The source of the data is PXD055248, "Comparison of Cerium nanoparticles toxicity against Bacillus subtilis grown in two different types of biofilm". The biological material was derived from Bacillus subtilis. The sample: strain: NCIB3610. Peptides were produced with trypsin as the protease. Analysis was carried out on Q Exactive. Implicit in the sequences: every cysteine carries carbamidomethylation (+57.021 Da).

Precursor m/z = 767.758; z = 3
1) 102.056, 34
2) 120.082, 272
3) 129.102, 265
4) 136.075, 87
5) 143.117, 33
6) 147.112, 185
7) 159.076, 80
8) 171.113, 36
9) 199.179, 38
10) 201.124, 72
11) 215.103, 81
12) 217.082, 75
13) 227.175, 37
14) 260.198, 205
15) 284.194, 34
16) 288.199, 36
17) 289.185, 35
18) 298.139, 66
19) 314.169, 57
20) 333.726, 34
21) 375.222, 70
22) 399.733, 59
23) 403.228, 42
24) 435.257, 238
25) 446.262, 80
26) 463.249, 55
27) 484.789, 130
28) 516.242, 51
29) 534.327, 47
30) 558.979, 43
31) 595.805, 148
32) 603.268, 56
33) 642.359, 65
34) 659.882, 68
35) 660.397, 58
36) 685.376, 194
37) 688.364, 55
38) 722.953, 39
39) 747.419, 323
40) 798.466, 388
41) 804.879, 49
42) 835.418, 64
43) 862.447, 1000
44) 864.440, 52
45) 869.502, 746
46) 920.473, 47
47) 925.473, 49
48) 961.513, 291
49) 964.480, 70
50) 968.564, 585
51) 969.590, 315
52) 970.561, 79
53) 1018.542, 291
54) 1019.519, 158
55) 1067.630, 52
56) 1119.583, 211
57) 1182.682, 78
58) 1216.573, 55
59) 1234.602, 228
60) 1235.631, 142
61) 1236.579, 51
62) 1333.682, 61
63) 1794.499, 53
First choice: KLNDTLIAVVDTGVDSTLADLK - 0.99
Theoretical neutral mass: 2300.2475 Da
Explained intensity: 73%
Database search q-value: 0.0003
Protein: Cell wall-associated protease (wprA, P54423)
Organism: Bacillus subtilis
Precursor neutral mass: 2300.252 Da
Residues whose order the peaks leave open: K1-L6, T17-L18
Peak identities: 147.11 (y1), 260.20 (y2), 375.22 (y3), 446.26 (y4), 660.40 (y6), 747.42 (y7), 862.45 (y8), 961.51 (y9), 1018.54 (y10), 1119.58 (y11), 1234.60 (y12), 1333.68 (y13), 685.38 (b6), 798.47 (b7), 399.73 (b7^2+), 869.50 (b8), 435.26 (b8^2+), 968.56 (b9), 484.79 (b9^2+), 1067.63 (b10), 534.33 (b10^2+), 1182.68 (b11), 642.36 (b12^2+), 129.10 (y1-H2O), 143.12 (AV-CO internal), 159.08 (TG internal), 171.11 (AV internal), 199.18 (LI-CO internal), 215.10 (VD internal), 217.08 (DT internal), 227.18 (LI internal), 284.19 (IAV internal), 314.17 (VVD internal)